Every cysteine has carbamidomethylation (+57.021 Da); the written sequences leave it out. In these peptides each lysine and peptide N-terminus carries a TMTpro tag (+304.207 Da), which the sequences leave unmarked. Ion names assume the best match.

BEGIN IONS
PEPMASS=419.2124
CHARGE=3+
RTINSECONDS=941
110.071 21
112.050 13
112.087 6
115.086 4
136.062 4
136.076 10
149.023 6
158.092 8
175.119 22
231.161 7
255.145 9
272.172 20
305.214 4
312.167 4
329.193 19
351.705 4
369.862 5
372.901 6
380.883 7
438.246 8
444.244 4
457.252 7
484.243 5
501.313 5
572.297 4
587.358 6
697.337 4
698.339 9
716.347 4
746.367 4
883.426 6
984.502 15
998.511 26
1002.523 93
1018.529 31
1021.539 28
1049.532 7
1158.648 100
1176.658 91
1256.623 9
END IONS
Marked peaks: 175.119 y1 +R, 272.172 y2 +P, 329.193 y3 +G, 457.252 y4 +Q, 231.161 b1++ +R, 158.092 y1-NH3, 255.145 y2-NH3, 312.167 y3-NH3, 697.337 y7-H3PO4, 501.313 b2-NH3, 587.358 b3-H3PO4, 112.087 imm. R-NH3, 305.214 whole tag
Best hit: RGS(+79.97)NQGPR (99%)
Modifications: phosphorylation on S3
Precursor error: -0.1 ppm
Matched intensity: 19%
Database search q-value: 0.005
Measured neutral mass: 1254.615 Da

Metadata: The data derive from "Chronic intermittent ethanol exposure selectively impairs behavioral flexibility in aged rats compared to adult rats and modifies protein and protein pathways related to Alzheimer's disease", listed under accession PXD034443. The biological source of the sample is Rattus norvegicus. Recorded for this sample: material: hippocampus; time: young adult (8 weeks old at start); extract: phosphopeptide enrichment; tmt mix: ethanol gavage and water gavage rats; fraction: 10. Digestion was done with trypsin. Instrument | Q Exactive HF.